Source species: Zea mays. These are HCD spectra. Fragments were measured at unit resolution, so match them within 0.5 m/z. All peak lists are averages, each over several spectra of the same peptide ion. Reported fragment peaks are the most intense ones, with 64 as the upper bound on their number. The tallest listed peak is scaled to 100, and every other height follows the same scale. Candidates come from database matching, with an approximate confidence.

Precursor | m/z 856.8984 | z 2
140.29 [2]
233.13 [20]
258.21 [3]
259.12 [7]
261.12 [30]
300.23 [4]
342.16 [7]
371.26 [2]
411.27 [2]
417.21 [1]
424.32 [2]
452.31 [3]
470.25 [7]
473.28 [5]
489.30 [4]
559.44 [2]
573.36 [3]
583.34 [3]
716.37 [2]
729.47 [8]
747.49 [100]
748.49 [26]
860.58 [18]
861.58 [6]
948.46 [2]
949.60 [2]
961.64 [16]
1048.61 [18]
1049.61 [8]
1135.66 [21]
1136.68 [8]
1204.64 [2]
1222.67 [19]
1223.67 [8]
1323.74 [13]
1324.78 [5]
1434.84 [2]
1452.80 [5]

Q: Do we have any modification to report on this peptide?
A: No.

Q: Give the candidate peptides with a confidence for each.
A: MEETSSSTLPSTSDIK, almost certain

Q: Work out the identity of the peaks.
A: 747.49 (y(7)+), 860.58 (y(8)+), 961.64 (y(9)+), 1048.61 (y(10)+), 1135.66 (y(11)+), 1222.67 (y(12)+), 1323.74 (y(13)+), 1452.80 (y(14)+), 261.12 (b(2)+), 729.47 (y(7)-H2O+), 559.44 (y(11)-H2O++), 1204.64 (y(12)-H2O+), 1434.84 (y(14)-H2O+), 473.28 (b(4)-H2O+), 948.46 (b(9)-H2O+), 233.13 (a(2)+), 748.49 (y(7)+ 13C), 861.58 (y(8)+ 13C), 1049.61 (y(10)+ 13C), 1136.68 (y(11)+ 13C), 1324.78 (y(13)+ 13C)

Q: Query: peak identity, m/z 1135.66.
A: m/z: 1135.66 | Ion: y(11)+ | Description: the last 11 residues (SSTLPSTSDIK), charge 1+

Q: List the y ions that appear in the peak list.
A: y7, y8, y9, y10, y11, y12, y13 and y14.

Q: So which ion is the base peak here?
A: What appears at m/z 747.49 is y(7)+, namely the last 7 residues (PSTSDIK), charge 1+.